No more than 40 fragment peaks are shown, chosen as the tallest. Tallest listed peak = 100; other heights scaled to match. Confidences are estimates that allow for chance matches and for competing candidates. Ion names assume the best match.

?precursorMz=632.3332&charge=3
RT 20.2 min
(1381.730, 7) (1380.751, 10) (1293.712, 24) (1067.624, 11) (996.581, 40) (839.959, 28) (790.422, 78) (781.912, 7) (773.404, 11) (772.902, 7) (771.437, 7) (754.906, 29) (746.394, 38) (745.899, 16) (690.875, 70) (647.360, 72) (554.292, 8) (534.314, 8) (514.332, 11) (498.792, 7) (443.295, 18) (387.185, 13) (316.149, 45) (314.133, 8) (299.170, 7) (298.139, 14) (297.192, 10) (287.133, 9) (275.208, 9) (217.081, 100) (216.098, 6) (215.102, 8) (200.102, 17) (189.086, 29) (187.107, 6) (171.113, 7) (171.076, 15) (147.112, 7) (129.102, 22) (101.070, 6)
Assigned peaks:
y1 147.112
y2 275.208
y4 443.295
y5 514.332
y7 771.437
y9 996.581
y9++ 498.792
y10 1067.624
y10++ 534.314
y12 1293.712
y12++ 647.360
y13 1380.751
y13++ 690.875
y14++ 754.906
y15++ 790.422
y16++ 839.959
b2 217.081
b3 316.149
b4 387.185
y1-H2O 129.102
y14-H2O++ 745.899
y14-NH3++ 746.394
y15-NH3++ 781.912
b3-H2O 298.139
a2 189.086
internal-VA 171.113
internal-DV-CO 187.107
internal-AQ 200.102
internal-DV 215.102
internal-QS 216.098
internal-AQS 287.133
internal-APK 297.192
internal-VAQ 299.170
internal-SPE 314.133
internal-PKQEA 554.292
imm. Q 101.070
Candidate: TDVAQSPEAPKQEAPAKK (confident)
Chemical formula: C81H135N23O29 | Backbone bonds with an ion: 12 of 17 | Protein: Ribosome-binding protein 1 (RRBP1, Q9P2E9) | Location: 610-627 | Organism: Homo sapiens | Neutral mass: 1893.978 Da | Order taken from the database: T1-D2, P7-E8, P10-K11, Q12-E13, P15-A16

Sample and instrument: The sample is from Homo sapiens. Dissociation method: HCD.